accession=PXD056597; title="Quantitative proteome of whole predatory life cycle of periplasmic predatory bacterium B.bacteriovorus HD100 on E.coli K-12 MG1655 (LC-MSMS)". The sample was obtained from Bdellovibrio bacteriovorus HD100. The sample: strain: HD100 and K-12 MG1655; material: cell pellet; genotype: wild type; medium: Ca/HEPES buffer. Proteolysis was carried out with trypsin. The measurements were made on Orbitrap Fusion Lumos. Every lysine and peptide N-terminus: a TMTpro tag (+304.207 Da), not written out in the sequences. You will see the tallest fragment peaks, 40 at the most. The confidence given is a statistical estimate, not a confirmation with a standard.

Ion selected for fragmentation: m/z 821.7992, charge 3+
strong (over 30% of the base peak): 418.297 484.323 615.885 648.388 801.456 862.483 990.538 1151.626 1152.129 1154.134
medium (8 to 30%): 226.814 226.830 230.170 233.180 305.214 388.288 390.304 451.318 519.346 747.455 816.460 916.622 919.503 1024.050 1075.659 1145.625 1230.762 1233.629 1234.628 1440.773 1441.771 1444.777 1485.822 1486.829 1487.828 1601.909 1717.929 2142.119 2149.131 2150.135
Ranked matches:
#1 LTEVDGAQDQWKPLVR (0.99)
Monoisotopic mass: 2462.3779 Da
Cleavages seen: 10 of 15
Neutral mass: 2462.376 Da
Fragment assignments:
ion	m/z
y4	484.323
y11++	801.456
y7++	615.885
b5	862.483
b3	648.388
b1	418.297
b7	990.538
b4	747.455
tag ion	305.214
y7	1230.762
b9 M+1	1234.628
y5	916.622
b9	1233.629
b6	919.503
a1	390.304
b2	519.346
y11	1601.909